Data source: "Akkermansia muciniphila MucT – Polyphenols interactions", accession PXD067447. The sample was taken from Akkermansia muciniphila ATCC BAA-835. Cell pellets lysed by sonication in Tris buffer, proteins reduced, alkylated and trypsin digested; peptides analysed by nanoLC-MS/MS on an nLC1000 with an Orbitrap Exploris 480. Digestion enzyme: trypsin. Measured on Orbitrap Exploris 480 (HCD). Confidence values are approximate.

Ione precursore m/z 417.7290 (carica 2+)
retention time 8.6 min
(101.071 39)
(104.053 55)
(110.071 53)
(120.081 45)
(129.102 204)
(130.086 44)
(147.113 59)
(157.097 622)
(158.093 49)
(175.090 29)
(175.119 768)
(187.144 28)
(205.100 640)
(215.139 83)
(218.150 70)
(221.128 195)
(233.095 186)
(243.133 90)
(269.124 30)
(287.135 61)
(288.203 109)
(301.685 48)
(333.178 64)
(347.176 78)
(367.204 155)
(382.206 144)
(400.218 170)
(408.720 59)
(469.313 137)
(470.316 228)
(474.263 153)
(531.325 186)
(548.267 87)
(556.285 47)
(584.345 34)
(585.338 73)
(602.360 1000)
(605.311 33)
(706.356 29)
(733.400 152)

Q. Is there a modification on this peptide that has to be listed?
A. Modifications to report: none.

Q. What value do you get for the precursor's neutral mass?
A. 833.443 Da, which is the difference m/z − 1.00728 multiplied by 2.

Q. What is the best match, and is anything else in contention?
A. TMADIRK
Match probability: 0.95
Next best: none close

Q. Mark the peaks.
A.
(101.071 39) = unknown
(104.053 55) = M immonium
(110.071 53) = unknown
(120.081 45) = unknown
(129.102 204) = y1-H2O+
(130.086 44) = y1-NH3+
(147.113 59) = y1+
(157.097 622) = unknown
(158.093 49) = unknown
(175.090 29) = unknown
(175.119 768) = unknown
(187.144 28) = unknown
(205.100 640) = a2+
(215.139 83) = unknown
(218.150 70) = unknown
(221.128 195) = unknown
(233.095 186) = b2+
(243.133 90) = unknown
(269.124 30) = unknown
(287.135 61) = unknown
(288.203 109) = unknown
(301.685 48) = y5++
(333.178 64) = unknown
(347.176 78) = unknown
(367.204 155) = y6++
(382.206 144) = unknown
(400.218 170) = unknown
(408.720 59) = prec-H2O++
(469.313 137) = unknown
(470.316 228) = unknown
(474.263 153) = unknown
(531.325 186) = y4+
(548.267 87) = unknown
(556.285 47) = unknown
(584.345 34) = y5-H2O+
(585.338 73) = y5-NH3+
(602.360 1000) = y5+
(605.311 33) = unknown
(706.356 29) = unknown
(733.400 152) = y6+

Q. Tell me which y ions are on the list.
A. y1, y4, y5 and y6.

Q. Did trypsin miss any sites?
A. 1, located after R6.